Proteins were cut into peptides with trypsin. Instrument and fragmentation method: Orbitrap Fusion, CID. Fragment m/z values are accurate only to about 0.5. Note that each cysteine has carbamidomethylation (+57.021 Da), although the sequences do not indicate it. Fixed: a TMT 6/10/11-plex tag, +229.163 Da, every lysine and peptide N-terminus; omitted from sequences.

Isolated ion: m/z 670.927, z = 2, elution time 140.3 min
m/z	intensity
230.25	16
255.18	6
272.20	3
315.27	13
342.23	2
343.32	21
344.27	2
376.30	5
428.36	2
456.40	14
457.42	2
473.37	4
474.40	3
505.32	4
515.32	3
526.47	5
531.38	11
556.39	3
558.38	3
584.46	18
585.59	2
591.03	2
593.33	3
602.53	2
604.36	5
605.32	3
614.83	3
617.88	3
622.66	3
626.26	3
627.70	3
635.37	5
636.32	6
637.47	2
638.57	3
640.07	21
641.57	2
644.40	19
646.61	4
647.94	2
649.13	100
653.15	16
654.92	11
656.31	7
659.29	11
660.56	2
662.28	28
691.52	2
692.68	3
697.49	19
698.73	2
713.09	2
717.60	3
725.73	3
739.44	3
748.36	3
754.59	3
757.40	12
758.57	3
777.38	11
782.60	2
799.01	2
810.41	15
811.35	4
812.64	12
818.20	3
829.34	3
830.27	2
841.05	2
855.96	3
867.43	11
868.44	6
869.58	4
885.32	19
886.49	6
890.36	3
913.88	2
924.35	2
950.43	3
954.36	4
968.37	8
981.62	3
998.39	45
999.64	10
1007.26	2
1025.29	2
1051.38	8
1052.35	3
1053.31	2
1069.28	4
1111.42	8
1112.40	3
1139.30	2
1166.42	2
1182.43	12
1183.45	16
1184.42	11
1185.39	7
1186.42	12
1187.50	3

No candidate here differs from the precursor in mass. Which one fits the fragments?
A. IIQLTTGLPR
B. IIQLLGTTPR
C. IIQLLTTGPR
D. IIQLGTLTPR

Candidate B. Ion types: b and y; matched: 12 for A, 16 for B, 13 for C and 14 for D.

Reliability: 0.99
Interpreted peaks: 255.18 is y(2)-NH3, 272.20 is y(2), 315.27 is a(1), 343.32 is b(1), 428.36 is a(2), 456.40 is b(2), 457.42 is b(2) M+1, 531.38 is y(5), 556.39 is a(3), 584.46 is b(3), 585.59 is b(3) M+1, 644.40 is y(6), 662.28 is prec-H2O++, 697.49 is b(4), 739.44 is y(7)-H2O, 757.40 is y(7), 758.57 is y(7) M+1, 810.41 is b(5), 811.35 is b(5) M+1, 867.43 is b(6) or y(8)-H2O, 885.32 is y(8), 886.49 is y(8) M+1, 981.62 is y(9)-NH3, 998.39 is y(9)